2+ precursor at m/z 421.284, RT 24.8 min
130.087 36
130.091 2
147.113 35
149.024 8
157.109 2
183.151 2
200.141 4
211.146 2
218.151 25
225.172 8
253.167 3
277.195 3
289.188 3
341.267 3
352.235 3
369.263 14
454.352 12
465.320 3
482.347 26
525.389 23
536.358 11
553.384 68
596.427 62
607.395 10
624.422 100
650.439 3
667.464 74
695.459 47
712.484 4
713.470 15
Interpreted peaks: y1 +K = 147.113, y2 +A = 218.151, y3 +A = 289.188, b3 +RLV = 369.263, b4 +I = 482.347, b5 +A = 553.384, b5++ = 277.195, b6 +A = 624.422, b7 +A = 695.459, y1-NH3 = 130.087, y2-H2O = 200.141, b2-NH3 = 253.167, b3-NH3 = 352.235, b4-NH3 = 465.320, b5-NH3 = 536.358, b6-NH3 = 607.395, a3 = 341.267, a4 = 454.352, a5 = 525.389, a6 = 596.427, a7 = 667.464
Peptide call: RLVIAAAK (prob. 0.99)
Modified residues: none
Precursor neutral mass: 840.553 Da

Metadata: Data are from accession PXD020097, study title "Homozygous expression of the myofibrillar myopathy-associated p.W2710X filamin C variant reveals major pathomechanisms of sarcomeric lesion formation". The sample was sourced from Mus musculus. Digestion was done with trypsin. What were the spectra measured on? Q Exactive.